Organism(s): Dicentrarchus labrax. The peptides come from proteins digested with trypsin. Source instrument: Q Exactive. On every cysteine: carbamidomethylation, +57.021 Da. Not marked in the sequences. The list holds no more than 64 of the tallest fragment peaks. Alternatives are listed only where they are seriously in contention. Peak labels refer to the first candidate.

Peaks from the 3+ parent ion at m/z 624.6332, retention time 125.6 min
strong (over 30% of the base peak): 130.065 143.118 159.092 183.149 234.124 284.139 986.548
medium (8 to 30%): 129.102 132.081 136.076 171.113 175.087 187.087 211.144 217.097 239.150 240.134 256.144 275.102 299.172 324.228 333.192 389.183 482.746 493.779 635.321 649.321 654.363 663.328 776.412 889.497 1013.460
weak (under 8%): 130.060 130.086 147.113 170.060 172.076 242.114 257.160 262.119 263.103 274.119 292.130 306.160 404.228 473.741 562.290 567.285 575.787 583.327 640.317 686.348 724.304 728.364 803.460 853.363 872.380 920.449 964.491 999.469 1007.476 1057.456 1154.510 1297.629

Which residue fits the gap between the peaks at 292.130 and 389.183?
The difference is 97.053, which corresponds to proline (P), residue mass 97.053.

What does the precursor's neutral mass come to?
The value is 1870.878 Da, the product of (m/z − 1.00728) and 3.

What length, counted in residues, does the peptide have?
Length: 15 residues.

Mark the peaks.
292.130: y2; 389.183: y3; 171.113: b2; 299.172: b3; 964.491: b9; 482.746: b9^2; 575.787: b10^2; 1297.629: b11; 649.321: b11^2; 274.119: y2-H2O; 473.741: b9-H2O^2; 640.317: b11-H2O^2; 143.118: a2; 724.304: int PSEHSW; 159.092: W immonium

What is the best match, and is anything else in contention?
GLQKPSEHSWFWPWS [confident, 99%]

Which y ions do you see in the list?
y2 and y3.